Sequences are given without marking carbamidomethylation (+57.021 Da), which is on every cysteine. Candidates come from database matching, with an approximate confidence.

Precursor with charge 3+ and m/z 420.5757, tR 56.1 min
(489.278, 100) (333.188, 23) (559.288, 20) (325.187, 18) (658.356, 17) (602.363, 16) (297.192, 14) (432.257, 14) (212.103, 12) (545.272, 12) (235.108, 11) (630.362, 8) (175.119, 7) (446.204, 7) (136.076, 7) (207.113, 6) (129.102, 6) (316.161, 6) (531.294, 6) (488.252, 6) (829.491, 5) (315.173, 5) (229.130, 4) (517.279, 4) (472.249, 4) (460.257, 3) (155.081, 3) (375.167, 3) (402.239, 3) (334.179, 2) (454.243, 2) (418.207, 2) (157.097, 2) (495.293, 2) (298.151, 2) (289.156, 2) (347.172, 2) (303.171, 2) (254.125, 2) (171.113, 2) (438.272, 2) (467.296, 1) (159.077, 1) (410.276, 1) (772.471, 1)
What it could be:
1. YAVPGGLIGVGTR | 99%
Elemental formula: C57H94N16O16; Error: +1.5 ppm; Bond coverage: 10 of 12; Source protein: Eukaryotic translation initiation factor 2 subunit gamma (SMACR_00630, A0A8S8ZV65); Species: Sordaria macrospora
Ion assignments:
175.119 → y1
333.188 → y3
432.257 → y4
489.278 → y5
602.363 → y6
772.471 → y8
829.491 → y9
235.108 → b2
334.179 → b3
488.252 → b5
545.272 → b6
658.356 → b7
472.249 → y5-NH3
207.113 → a2
460.257 → a5
517.279 → a6
630.362 → prec^2
129.102 → internal GV-CO
155.081 → internal PG
157.097 → internal GV
159.077 → internal GT
171.113 → internal AV
212.103 → internal PGG
325.187 → internal AVPG
438.272 → internal PGGLI
495.293 → internal PGGLIG
136.076 → imm. Y

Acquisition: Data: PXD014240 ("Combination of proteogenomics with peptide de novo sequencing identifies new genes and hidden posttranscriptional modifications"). The origin of the sample is Sordaria macrospora. Sample conditions: strain: R19027 (wild type); genotype: wild type; genome: PRJNA391581; material: mycelium; time: 7 days; medium: BMM liquid medium; method: trypsin digestion, pH 8. The proteins underwent trypsin digestion.